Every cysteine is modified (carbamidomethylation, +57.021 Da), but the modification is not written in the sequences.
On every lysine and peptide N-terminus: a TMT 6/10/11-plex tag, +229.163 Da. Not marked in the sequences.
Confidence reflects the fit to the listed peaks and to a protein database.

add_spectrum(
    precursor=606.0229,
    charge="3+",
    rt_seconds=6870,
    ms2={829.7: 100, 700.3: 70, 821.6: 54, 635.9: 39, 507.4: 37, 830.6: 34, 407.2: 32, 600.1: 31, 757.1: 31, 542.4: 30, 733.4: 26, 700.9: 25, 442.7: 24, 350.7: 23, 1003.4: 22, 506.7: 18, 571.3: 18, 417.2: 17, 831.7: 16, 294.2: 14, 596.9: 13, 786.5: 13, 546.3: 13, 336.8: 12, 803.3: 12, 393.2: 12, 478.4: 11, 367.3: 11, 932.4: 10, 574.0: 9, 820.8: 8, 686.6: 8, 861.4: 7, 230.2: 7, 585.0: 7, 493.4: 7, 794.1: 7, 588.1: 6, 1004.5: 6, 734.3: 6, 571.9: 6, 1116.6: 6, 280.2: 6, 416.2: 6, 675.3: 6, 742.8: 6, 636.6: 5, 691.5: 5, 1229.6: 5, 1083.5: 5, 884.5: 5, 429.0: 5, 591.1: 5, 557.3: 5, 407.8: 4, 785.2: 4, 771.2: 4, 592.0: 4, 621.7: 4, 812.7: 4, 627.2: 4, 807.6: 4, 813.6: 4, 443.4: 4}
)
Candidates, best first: {"KLLAEQEELER": 0.99}
Formula: C74[13C]8H140N18[15N]2O25; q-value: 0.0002; Organism: Rattus norvegicus; Observed mass: 1815.047 Da
Assignments: 294.2 [b1^2]; 350.7 [b2^2]; 393.2 [y6-H2O^2]; 407.2 [b3^2]; 417.2 [y3]; 442.7 [b4^2]; 507.4 [b5^2]; 546.3 [y4]; 571.3 [b6^2]; 600.1 [p-H2O^3]; 635.9 [b7^2]; 675.3 [y5]; 691.5 [b8-H2O^2]; 700.3 [b8^2]; 757.1 [b9^2]; 803.3 [y6]; 821.6 [b10^2]; 884.5 [b4]; 932.4 [y7]; 1003.4 [y8]; 1004.5 [y8+i]; 1116.6 [y9]; 1229.6 [y10]

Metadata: Origin (species): Rattus norvegicus. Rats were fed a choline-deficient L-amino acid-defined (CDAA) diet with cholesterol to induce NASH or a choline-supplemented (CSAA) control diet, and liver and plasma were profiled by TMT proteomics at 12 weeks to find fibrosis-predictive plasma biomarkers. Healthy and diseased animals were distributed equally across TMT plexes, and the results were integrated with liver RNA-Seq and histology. Experimental condition: strain: Han Wistar (RjHan:WI); time: 12 weeks on diet; diet: CDAA and CSAA animals mixed in one TMT plex. enzyme=trypsin. Fragmentation was carried out by CID, with Orbitrap Fusion Lumos as the instrument. Expect fragment mass errors of up to 0.5 m/z.